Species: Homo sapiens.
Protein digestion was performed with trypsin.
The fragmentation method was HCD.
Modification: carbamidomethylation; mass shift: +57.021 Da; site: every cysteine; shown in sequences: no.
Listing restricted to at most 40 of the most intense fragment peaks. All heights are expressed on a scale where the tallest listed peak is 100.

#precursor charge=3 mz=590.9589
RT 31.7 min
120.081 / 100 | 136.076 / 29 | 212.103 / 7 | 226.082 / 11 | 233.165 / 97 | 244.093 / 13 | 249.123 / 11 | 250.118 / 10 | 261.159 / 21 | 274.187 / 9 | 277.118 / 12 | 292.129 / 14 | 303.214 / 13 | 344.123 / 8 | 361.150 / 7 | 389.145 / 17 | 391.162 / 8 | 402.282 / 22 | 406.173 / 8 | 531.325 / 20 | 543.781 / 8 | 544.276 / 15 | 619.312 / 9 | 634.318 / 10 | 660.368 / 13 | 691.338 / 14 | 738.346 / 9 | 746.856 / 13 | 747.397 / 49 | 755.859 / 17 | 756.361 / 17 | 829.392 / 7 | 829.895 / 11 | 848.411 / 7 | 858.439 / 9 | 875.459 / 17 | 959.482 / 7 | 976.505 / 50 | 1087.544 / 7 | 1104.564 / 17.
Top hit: LFENYQTQSEEVRK
Confidence: 0.99
Precursor error: -2.0 ppm
Organism: Homo sapiens
Neutral mass: 1769.855 Da
Stretches of unproven order: R13-K14
Peak identities:
* 303.214 = y2
* 402.282 = y3
* 531.325 = y4
* 660.368 = y5
* 747.397 = y6
* 875.459 = y7
* 976.505 = y8
* 1104.564 = y9
* 634.318 = y10^2
* 691.338 = y11^2
* 755.859 = y12^2
* 829.392 = y13^2
* 261.159 = b2
* 858.439 = y7-NH3
* 959.482 = y8-NH3
* 1087.544 = y9-NH3
* 543.781 = y9-H2O^2
* 544.276 = y9-NH3^2
* 746.856 = y12-H2O^2
* 233.165 = a2
* 226.082 = int(EN-H2O)
* 244.093 = int(EN)
* 249.123 = int(FE-CO)
* 277.118 = int(FE)
* 292.129 = int(YQ)
* 391.162 = int(FEN)
* 406.173 = int(NYQ)
* 120.081 = Imm-F
* 136.076 = Imm-Y
* 756.361 = y12^2 M+1
* 829.895 = y13^2 M+1